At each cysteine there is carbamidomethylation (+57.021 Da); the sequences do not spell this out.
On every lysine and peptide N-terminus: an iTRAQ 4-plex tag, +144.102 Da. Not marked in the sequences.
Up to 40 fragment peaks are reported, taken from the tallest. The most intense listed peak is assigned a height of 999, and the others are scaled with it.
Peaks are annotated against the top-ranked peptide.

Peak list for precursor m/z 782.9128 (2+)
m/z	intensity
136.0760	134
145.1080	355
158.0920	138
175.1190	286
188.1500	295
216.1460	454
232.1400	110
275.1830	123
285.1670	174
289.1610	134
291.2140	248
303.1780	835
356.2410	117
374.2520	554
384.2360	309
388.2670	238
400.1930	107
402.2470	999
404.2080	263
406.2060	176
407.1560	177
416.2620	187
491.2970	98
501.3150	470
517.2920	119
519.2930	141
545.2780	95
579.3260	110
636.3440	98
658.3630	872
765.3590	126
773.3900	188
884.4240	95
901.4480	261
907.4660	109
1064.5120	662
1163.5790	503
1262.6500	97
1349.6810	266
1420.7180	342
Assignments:
  175.1190 y1 +R
  232.1400 y2 +G
  289.1610 y3 +G
  545.2780 y5 +QQ
  658.3630 y6 +L
  773.3900 y7 +D
  901.4480 y8 +Q
  1064.5120 y9 +Y
  1163.5790 y10 +V
  1262.6500 y11 +V
  1349.6810 y12 +S
  216.1460 b1 +A
  303.1780 b2 +S
  402.2470 b3 +V
  501.3150 b4 +V
  907.4660 b7 +YQD
  158.0920 y1-NH3
  400.1930 y4-NH3
  884.4240 y8-NH3
  285.1670 b2-H2O
  384.2360 b3-H2O
  188.1500 a1
  275.1830 a2
  374.2520 a3
  407.1560 int(YQD)
  136.0760 imm Y
  145.1080 cleaved tag
Assignment: ASVVYQDLQQGGR
P(correct): 99%
Other candidates: none close
Formula: C64[13C]3H109N20[15N]O22; Theoretical neutral mass: 1563.8127 Da; Share of listed intensity explained: 80%; Bond coverage: 11 of 12; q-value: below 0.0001; Protein match: Lysophospholipase-like protein 1 (Lyplal1, Q3UFF7); Protein's organism: Mus musculus

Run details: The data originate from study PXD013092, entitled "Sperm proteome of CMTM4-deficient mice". The sample derives from Mus musculus. Sample conditions: material: sperm; itraq mix: Cmtm4 knockout and wild type. The peptides come from proteins digested with trypsin. Acquired on Q Exactive.